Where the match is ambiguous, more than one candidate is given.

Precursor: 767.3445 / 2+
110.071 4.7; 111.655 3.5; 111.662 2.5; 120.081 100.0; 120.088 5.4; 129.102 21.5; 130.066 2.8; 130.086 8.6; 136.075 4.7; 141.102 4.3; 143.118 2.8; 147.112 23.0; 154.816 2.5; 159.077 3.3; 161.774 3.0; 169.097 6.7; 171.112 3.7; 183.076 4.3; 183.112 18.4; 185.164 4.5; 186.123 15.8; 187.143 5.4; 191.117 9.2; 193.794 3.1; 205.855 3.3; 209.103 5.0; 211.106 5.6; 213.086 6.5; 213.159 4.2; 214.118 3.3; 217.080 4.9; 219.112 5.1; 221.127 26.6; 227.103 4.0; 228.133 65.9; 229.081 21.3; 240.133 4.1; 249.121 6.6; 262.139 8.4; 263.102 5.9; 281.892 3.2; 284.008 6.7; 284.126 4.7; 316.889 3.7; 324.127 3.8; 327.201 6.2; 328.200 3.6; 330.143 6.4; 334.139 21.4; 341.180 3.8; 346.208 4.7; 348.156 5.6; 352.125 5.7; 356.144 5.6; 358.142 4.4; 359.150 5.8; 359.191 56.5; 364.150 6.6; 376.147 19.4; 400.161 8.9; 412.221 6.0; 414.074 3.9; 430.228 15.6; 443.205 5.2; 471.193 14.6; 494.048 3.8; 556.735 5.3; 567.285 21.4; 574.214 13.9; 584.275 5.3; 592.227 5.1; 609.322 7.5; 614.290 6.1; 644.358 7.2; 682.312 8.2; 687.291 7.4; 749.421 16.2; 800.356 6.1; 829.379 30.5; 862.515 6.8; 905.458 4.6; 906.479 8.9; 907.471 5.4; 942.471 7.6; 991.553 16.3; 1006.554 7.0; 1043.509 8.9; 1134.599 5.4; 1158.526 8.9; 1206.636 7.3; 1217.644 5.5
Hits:
  (+42.01)-DAFDTLFDHAPDK | firm
Precursor mass error: -2.5 ppm
Backbone bonds with an ion: 11 of 12
Neutral mass: 1532.674 Da
Fragment matches: Imm-F (120.08), y3 (359.19), y7 (829.38), y1 (147.11), y1-H2O (129.10), internal AFD (334.14), y5 (567.29), b2 (229.08), b3 (376.15), y4 (430.23), internal FDHA (471.19), b5-H2O (574.21), internal AF-CO (191.12), y9 (1043.51), internal FDH (400.16), y1-NH3 (130.09), y2 (262.14), y6 (682.31), y8 (942.47), b6-H2O (687.29), internal AP (169.10), internal FDT (364.15), internal PD (213.09), y4-H2O (412.22), internal FD (263.10), a3 (348.16), b5 (592.23), internal AF (219.11), internal HA (209.10), internal DT (217.08), Imm-H (110.07), b3-H2O (358.14), internal AP-CO (141.10), y3-H2O (341.18), internal DHA (324.13)

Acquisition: The sample under study is from Homo sapiens. Digest: trypsin. Ion dissociation was performed by HCD.